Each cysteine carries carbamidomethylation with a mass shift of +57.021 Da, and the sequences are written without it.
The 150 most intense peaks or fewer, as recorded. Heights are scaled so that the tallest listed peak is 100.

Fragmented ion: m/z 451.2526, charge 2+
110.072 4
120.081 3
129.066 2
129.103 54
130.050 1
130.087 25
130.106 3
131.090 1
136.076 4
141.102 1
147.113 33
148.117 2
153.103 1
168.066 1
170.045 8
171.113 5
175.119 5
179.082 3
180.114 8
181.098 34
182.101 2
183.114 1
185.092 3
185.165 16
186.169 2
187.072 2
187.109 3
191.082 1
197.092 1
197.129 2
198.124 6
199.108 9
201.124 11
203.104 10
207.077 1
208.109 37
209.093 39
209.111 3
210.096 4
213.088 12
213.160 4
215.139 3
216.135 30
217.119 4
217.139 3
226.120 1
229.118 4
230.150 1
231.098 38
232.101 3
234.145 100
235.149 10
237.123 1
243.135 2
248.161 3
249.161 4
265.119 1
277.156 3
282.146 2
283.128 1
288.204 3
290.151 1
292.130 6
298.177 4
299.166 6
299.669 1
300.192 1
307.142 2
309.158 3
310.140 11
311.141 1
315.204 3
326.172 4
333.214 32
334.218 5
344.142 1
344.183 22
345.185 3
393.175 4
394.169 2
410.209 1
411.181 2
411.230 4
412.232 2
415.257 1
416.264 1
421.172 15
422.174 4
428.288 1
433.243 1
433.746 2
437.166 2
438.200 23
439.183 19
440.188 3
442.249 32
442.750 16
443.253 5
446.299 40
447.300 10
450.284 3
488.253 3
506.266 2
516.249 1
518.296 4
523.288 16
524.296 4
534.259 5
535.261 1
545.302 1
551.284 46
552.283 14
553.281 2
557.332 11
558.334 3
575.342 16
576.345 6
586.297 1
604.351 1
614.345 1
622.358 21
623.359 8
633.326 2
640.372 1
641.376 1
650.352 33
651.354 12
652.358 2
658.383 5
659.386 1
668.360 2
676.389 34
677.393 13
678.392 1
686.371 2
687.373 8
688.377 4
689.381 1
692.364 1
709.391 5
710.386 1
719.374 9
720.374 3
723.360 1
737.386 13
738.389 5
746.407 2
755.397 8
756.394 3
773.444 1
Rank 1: QPTELVSK [firm, 99%]
Modifications: none | Molecular formula: C39H68N10O14 | Backbone bonds with an ion: 7 of 7 | From protein: Band 4.1-like protein 2 (EPB41L2, O43491) | Observed mass: 900.491 Da | Order taken from the database: none
Fragment ions: 147.113 y1; 234.145 y2; 333.214 y3; 446.299 y4; 575.342 y5; 676.389 y6; 773.444 y7; 226.120 b2; 668.360 b6; 755.397 b7; 129.103 y1-H2O; 130.087 y1-NH3; 216.135 y2-H2O; 217.119 y2-NH3; 315.204 y3-H2O; 428.288 y4-H2O; 215.139 y4-NH3^2; 557.332 y5-H2O; 658.383 y6-H2O; 208.109 b2-H2O; 209.093 b2-NH3; 309.158 b3-H2O; 310.140 b3-NH3; 438.200 b4-H2O; 439.183 b4-NH3; 551.284 b5-H2O; 650.352 b6-H2O; 737.386 b7-H2O; 198.124 a2; 640.372 a6; 442.249 p-H2O^2; 171.113 PT-CO internal; 181.098 PT-H2O internal; 185.165 LV-CO internal; 187.109 VS internal; 199.108 PT internal; 203.104 TE-CO internal; 213.088 TE-H2O internal; 213.160 LV internal; 231.098 TE internal; 243.135 EL internal; 300.192 LVS internal; 326.172 TEL-H2O internal; 344.183 TEL internal; 443.253 TELV internal; 130.106 y1-H2O isotope; 131.090 y1-NH3 isotope; 148.117 y1 isotope; 182.101 PT-H2O internal isotope; 186.169 LV-CO internal isotope; 209.111 b2-H2O isotope; 210.096 b2-NH3 isotope; 217.139 y2-H2O isotope; 232.101 TE internal isotope; 235.149 y2 isotope; 311.141 b3-NH3 isotope; 334.218 y3 isotope; 345.185 TEL internal isotope; 440.188 b4-NH3 isotope; 442.750 p-H2O^2 isotope; 447.300 y4 isotope; 552.283 b5-H2O isotope; 558.334 y5-H2O isotope; 576.345 y5 isotope; 641.376 a6 isotope; 651.354 b6-H2O isotope; 652.358 b6-H2O 2nd isotope; 659.386 y6-H2O isotope; 677.393 y6 isotope; 678.392 y6 2nd isotope; 738.389 b7-H2O isotope; 756.394 b7 isotope

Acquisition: The material is from Homo sapiens. Note that fragmentation was by HCD.